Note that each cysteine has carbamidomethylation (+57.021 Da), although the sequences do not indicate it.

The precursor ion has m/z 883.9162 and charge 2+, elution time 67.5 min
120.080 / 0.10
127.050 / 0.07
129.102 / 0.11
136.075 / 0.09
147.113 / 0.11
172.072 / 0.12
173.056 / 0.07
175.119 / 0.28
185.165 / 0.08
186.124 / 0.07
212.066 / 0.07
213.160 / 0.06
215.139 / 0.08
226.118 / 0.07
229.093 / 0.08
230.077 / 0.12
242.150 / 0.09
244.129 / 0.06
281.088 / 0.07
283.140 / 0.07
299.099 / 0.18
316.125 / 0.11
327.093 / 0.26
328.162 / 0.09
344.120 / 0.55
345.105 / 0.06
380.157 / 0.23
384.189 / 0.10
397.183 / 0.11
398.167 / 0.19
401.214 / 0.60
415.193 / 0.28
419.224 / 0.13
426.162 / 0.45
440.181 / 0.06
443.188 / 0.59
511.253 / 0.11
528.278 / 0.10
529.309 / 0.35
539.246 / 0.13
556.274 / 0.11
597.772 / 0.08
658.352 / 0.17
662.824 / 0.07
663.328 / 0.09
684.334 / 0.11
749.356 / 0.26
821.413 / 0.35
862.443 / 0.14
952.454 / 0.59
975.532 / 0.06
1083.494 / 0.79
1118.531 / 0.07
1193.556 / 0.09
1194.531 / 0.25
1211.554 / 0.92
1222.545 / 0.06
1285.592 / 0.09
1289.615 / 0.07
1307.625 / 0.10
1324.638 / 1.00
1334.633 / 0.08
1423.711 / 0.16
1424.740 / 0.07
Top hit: N(+0.98)GGNVLQMMYEKPER (prob. 55%); alternatively NGGN(+0.98)VLQMMYEKPER (prob. 40%)
Localization is not certain.
Protein: Deoxycytidine kinase (DCK, P27707)
Organism: Homo sapiens
Neutral mass: 1765.818 Da
Fragment ions under the best match:
- y1, 175.119
- y3, 401.214
- y4, 529.309
- y5, 658.352
- y6, 821.413
- y7, 952.454
- y8, 1083.494
- y9, 1211.554
- y10, 1324.638
- y10(2+), 662.824
- y11, 1423.711
- b2, 173.056
- b3, 230.077
- b4, 344.120
- b5, 443.188
- b6, 556.274
- b7, 684.334
- y3-NH3, 384.189
- y9-NH3, 1194.531
- y9-NH3(2+), 597.772
- b3-H2O, 212.066
- b4-NH3, 327.093
- b5-NH3, 426.162
- b6-NH3, 539.246
- a4, 316.125
- a5, 415.193
- a6, 528.278
- internal GN, 172.072
- internal VL-CO, 185.165
- internal VL, 213.160
- internal GGN, 229.093
- internal LQ, 242.150
- internal GGNV, 328.162
- imm(Y), 136.075
- y10(2+)+i, 663.328

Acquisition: In terms of species, the sample is from Homo sapiens. Conditions of this sample: clinical group: histologically normal; time: adult; material: CD8+ T cells; extract: SDS-PAGE gel protein fractionation; method: gel fractionation, LTQ Orbitrap Elite; fraction: 19. Digestion was done with trypsin. Dissociation method: HCD.